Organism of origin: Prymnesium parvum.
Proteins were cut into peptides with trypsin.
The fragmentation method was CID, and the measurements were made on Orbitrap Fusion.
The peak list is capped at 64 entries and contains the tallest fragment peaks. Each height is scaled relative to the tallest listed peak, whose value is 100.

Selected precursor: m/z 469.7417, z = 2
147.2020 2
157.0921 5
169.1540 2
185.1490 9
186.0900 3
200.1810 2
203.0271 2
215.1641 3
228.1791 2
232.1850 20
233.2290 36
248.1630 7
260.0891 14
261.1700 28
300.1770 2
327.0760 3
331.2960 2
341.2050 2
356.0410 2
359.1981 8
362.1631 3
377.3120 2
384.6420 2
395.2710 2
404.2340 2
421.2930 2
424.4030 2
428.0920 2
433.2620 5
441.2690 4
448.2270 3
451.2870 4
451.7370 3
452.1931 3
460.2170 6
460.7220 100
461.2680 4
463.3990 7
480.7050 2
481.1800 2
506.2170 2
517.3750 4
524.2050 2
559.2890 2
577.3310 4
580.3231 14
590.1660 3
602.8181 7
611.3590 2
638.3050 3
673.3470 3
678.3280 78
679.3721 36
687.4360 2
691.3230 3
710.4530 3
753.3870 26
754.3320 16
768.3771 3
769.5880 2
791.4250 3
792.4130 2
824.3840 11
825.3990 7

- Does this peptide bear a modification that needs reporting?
  No modifications to list.

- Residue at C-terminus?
  The residue is lysine (K).

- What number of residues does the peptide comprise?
  8 residues in total.

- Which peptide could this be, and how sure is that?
  FLTEAETK
Match probability: 0.98

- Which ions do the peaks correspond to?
    248.1630 y2
  261.1700 b2
  359.1981 y3-H2O
  448.2270 y4
  460.7220 parent-H2O²⁺
  559.2890 y5-H2O
  678.3280 y6
  691.3230 b6
  791.4250 y7

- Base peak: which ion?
  The peak at m/z 460.7220 is the ion parent-H2O²⁺, which here means the whole peptide after loss of water.

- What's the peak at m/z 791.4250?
  m/z 791.4250 is y7: the last 7 residues (LTEAETK), charge 1+.

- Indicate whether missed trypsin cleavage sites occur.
  No, none.

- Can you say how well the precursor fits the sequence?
  The calculated m/z is 469.7451, so the error is -7.3 ppm.